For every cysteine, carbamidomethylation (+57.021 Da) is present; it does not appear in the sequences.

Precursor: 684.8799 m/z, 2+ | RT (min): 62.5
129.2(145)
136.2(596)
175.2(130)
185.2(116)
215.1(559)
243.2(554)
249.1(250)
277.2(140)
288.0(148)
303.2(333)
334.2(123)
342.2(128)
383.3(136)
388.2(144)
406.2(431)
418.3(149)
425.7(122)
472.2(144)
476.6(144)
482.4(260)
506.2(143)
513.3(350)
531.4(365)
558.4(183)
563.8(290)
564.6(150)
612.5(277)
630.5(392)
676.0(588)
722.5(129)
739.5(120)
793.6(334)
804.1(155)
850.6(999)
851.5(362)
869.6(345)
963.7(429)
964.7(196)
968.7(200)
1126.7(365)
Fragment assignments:
y2 +RK 303.2
y3 +D 418.3
y4 +L 531.4
y5 +V 630.5
y6 +Y 793.6
y7 +G 850.6
y7++ 425.7
y8 +L 963.7
y8++ 482.4
y9 +Y 1126.7
y9++ 563.8
b2 +EL 243.2
b3 +Y 406.2
b6 +LGY 739.5
y1-H2O 129.2
y4-H2O 513.3
b3-H2O 388.2
b5-H2O 558.4
a2 215.1
prec-H2O++ 676.0
imm(Y) 136.2
y7 isotope 851.5
y8 isotope 964.7
Call: ELYLGYVLDRK
Match probability: 0.99
Modified residues: none; Calculated monoisotopic mass: 1367.7449 Da; Precursor error: +0.3 ppm; Cleavages seen: 8 of 10; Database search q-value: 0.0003; Measured neutral mass: 1367.745 Da; Order not shown by the fragments: E1-L2, R10-K11

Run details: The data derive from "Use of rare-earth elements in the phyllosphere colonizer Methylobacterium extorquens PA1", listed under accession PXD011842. Sample source (organism): Methylorubrum extorquens PA1. Experimental condition: strain: PA1; material: bacterial cells. Enzymatic digestion was performed using trypsin. Fragment spectra were generated by HCD and measured on Orbitrap Fusion. The fragment scans are low resolution (about ±0.5 m/z).